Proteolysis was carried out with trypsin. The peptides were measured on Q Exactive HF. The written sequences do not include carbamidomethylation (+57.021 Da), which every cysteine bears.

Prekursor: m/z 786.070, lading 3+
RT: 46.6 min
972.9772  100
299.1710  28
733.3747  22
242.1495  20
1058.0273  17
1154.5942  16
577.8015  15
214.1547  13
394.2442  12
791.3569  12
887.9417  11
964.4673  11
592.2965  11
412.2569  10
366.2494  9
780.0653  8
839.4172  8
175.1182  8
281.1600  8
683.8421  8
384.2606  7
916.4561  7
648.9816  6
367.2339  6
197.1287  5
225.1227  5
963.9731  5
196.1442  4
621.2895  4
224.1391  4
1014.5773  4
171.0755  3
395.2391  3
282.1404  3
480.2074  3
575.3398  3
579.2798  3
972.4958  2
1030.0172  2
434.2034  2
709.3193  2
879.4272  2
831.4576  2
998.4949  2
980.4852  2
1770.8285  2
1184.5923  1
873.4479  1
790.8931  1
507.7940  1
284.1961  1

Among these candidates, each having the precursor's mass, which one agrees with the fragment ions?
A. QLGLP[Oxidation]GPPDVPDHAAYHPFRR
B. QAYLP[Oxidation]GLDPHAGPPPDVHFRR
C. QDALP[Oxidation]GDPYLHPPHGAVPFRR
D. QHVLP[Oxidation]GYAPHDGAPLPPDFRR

Option A, QLGLP[Oxidation]GPPDVPDHAAYHPFRR. Matching b and y ions: 15 for A, 1 for B, 2 for C and 1 for D.

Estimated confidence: 0.90
Peak annotations:
171.0755 P[Oxidation]G internal
175.1182 y1
197.1287 VP internal
214.1547 a2
224.1391 b2-H2O
225.1227 b2-NH3
242.1495 b2
281.1600 b3-H2O
284.1961 LGL internal
299.1710 b3
384.2606 a4
394.2442 b4-H2O
412.2569 b4
480.2074 P[Oxidation]GPPD internal
575.3398 y4
577.8015 y9^2+
579.2798 P[Oxidation]GPPDV internal
621.2895 PPDVPD internal
683.8421 y11^2+
733.3747 y12^2+
780.0653 p-H2O^3+
790.8931 y13^2+
839.4172 y14^2+
873.4479 b9-H2O
879.4272 y15-NH3^2+
887.9417 y15^2+
916.4561 y16^2+
963.9731 y17-H2O^2+
964.4673 y17-NH3^2+
972.9772 y17^2+
1058.0273 y19^2+
1154.5942 y9
1184.5923 b12-H2O